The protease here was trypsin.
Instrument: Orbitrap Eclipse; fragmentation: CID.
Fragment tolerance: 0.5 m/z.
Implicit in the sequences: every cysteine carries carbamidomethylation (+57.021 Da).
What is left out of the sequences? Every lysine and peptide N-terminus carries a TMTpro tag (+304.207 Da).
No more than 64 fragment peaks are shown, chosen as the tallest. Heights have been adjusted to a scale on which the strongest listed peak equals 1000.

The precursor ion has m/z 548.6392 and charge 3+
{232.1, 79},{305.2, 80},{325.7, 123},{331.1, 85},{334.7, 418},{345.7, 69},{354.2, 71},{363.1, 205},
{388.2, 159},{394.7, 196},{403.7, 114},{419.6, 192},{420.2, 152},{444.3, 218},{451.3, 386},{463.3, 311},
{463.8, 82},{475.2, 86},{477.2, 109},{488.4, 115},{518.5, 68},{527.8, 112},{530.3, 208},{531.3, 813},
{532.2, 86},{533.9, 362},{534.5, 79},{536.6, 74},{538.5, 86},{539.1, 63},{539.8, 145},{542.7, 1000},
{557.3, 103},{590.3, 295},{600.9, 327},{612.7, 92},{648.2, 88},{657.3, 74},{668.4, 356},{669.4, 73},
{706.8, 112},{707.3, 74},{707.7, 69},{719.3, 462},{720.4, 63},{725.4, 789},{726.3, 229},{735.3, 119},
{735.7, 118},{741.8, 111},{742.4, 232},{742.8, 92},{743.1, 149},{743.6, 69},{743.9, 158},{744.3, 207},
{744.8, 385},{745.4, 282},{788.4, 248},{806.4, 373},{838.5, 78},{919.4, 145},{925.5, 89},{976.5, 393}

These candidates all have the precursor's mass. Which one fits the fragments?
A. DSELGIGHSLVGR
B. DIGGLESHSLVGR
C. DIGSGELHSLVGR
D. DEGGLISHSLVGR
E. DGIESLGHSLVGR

It's E: DGIESLGHSLVGR. Matching b and y ions: 20 for A, 16 for B, 16 for C, 14 for D and 26 for E.

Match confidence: 99%
Fragment assignments:
  232.1 y(2) +GR
  331.1 y(3) +V
  444.3 y(4) +L
  531.3 y(5) +S
  668.4 y(6) +H
  334.7 y(6)^2
  725.4 y(7) +G
  363.1 y(7)^2
  838.5 y(8) +L
  925.5 y(9) +S
  463.3 y(9)^2
  527.8 y(10)^2 +E
  612.7 y(12)^2 +GI
  420.2 b(1) +D
  477.2 b(2) +G
  590.3 b(3) +I
  719.3 b(4) +E
  806.4 b(5) +S
  919.4 b(6) +L
  976.5 b(7) +G
  557.3 b(8)^2 +H
  600.9 b(9)^2 +S
  657.3 b(10)^2 +L
  706.8 b(11)^2 +V
  735.3 b(12)^2 +G
  354.2 y(7)-H2O^2
  788.4 b(5)-H2O
  451.3 b(6)-H2O^2
  542.7 parent-H2O^3
  532.2 y(5) M+1
  669.4 y(6) M+1
  720.4 b(4) M+1
  726.3 y(7) M+1